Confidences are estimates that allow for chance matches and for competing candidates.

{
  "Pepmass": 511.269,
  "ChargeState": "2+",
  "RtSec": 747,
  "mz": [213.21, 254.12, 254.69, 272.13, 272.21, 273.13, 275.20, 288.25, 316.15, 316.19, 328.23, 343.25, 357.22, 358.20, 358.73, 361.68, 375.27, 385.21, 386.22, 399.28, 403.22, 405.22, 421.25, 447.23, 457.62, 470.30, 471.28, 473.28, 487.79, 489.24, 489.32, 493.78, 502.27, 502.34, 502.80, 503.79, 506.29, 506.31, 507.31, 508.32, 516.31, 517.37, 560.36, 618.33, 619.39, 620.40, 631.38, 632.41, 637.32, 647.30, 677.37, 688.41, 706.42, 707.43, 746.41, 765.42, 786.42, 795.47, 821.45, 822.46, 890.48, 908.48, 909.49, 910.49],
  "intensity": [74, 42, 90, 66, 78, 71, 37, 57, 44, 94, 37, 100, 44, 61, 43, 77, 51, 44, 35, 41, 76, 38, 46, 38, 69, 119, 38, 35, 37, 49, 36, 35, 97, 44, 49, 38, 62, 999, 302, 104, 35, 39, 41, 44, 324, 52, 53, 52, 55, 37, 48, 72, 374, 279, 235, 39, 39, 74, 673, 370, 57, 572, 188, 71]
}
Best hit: LSDSLYAPR (99%)
Modified residues: none; Share of listed intensity explained: 64%; Source protein: GTP-binding protein RHO4 (RHO4, Q00246); Position in protein: 239-247; Precursor neutral mass: 1020.523 Da; Specificity: one end was not made by the enzyme
Fragment matches:
272.21: y2
343.25: y3
506.31: y4
619.39: y5
706.42: y6
821.45: y7
908.48: y8
316.19: b3
403.22: b4
516.31: b5
489.24: y4-NH3
688.41: y6-H2O
890.48: y8-H2O
385.21: b4-H2O
288.25: a3
375.27: a4
502.27: parent-H2O++
507.31: y4 iso1
620.40: y5 iso1
822.46: y7 iso1
909.49: y8 iso1

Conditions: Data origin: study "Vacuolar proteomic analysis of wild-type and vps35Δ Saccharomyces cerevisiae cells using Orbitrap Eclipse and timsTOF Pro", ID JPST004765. Species of origin: Saccharomyces cerevisiae. Recorded for this sample: strain: BY4741; material: isolated vacuoles; genotype: wild type; time: stationary phase. The sample was digested using trypsin. Fragment masses are of low resolution, good to about 0.5 m/z.